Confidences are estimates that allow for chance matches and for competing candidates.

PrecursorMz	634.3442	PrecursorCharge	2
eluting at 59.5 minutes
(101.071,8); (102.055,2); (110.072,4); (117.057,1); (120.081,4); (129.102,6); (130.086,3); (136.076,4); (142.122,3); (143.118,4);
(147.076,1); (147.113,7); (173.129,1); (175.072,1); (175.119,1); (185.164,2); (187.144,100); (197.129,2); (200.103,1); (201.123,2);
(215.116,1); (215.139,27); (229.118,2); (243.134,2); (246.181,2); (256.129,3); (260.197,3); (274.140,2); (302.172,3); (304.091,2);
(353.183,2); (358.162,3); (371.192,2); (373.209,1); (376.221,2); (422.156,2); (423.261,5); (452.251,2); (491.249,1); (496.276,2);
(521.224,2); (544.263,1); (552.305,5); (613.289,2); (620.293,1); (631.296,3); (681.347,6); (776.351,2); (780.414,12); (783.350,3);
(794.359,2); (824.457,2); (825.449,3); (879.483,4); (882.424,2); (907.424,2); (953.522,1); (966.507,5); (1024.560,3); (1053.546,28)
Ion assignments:
mz,ion
147.113,y_1
260.197,y_2
423.261,y_3
552.305,y_4
681.347,y_5
780.414,y_6
879.483,y_7
966.507,y_8
1053.546,y_9
215.139,b_2
302.172,b_3
129.102,y_1-18
130.086,y_1-17
197.129,b_2-18
371.192,b_4-18
187.144,a_2
147.076,int SS-28
175.072,int SS
229.118,int VE
256.129,int SSV-18
274.140,int SSV
358.162,int VEE
373.209,int SSVV
422.156,int EEY
521.224,int VEEY
102.055,immonium E
136.076,immonium Y
Candidate sequences:
#1 TISSVVEEYIK, probability 99%
Mods: none; Calculated mass: 1266.6707 Da; Precursor error: +2.5 ppm; Explained intensity: 77%; Backbone bonds with an ion: 9 of 10; Stretches of unproven order: T1-I2
Likely interfering peptide: VTDFMQNAIVYEDGTAK, charge 3, m/z 634.64; its peaks: b_2 201.123, y_4 376.221, y_5 491.249, y_6 620.293, y_7 783.350, y_8 882.424

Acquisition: The sample was obtained from Maribacter sp. MAR_2009_72. Conditions of this sample: strain: MAR_2009_72 (DSM 29384); material: cells; medium: HaHa_100V with 0.3 g/L casamino acids; treatment: galactose; dose: 2 g/L; time: harvest at OD600 0.25. Digestion of the proteins employed trypsin. The fragmentation method was HCD, and the measurements were made on Q Exactive HF.